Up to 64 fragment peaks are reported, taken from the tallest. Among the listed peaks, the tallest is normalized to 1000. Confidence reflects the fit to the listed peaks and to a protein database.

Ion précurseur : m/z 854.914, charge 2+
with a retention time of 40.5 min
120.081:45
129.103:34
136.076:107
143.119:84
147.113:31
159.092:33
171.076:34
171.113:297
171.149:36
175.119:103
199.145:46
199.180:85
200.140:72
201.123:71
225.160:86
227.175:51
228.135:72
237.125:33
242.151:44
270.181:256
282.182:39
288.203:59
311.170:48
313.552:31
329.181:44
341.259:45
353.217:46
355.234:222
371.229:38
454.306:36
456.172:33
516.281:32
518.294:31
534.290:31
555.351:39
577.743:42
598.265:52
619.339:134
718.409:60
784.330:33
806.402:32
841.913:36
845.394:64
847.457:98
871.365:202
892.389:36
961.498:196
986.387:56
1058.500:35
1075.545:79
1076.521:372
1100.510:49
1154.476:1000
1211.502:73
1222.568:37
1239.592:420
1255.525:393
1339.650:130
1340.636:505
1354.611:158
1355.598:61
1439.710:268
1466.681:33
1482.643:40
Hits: unknown

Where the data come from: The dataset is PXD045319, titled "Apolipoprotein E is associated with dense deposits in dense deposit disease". Sample species: Homo sapiens. Conditions of this sample: material: laser-microdissected glomeruli (FFPE kidney biopsy). The sample was digested using trypsin.